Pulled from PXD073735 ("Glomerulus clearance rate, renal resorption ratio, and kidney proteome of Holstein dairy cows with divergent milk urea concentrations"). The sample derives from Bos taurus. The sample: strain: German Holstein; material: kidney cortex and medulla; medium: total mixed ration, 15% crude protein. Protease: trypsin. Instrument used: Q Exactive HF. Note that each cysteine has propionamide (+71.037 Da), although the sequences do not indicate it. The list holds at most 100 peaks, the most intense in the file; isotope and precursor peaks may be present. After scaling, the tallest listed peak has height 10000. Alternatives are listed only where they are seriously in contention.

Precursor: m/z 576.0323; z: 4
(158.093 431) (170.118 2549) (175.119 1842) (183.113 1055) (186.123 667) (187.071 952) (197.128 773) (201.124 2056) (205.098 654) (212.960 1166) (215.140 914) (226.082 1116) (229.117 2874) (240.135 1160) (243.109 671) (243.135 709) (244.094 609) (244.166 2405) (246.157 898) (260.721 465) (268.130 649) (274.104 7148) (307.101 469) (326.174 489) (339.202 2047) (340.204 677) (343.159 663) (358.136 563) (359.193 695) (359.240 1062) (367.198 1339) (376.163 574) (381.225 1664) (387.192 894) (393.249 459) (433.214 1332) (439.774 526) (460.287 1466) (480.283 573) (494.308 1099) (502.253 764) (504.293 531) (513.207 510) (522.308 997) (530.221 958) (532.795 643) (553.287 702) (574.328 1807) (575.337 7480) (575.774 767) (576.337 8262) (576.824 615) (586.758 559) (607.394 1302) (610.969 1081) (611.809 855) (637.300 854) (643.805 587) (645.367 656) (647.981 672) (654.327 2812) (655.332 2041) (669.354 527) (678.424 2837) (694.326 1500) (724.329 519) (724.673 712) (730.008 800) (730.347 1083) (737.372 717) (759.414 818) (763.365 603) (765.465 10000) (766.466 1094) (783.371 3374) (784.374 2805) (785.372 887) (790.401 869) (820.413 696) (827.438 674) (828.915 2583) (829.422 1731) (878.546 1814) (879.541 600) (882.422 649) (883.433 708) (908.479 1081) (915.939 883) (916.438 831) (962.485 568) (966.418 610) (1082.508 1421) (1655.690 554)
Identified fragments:
175.119  y1
246.157  y2
359.240  y3
460.287  y4
574.328  y5
645.367  y6
759.414  y7
611.809  y11++
828.915  y15++
915.939  y16++
610.969  y16+++
730.008  y19+++
229.117  b2
343.159  b3
966.418  b8
158.093  y1-NH3
820.413  y15-NH3++
201.124  a2
358.136  int(DNQ)
730.347  y19+++ iso1
829.422  y15++ iso1
916.438  y16++ iso1
Proposed sequence: IDNQCPSHLAIQENANTLAR plus a sodium ion in place of a proton (+21.982 Da), site not determined 90%
Protein: Fructose-bisphosphate aldolase B (ALDOB, Q3T0S5) | Position in protein: 154-173 | Neutral mass: 2300.100 Da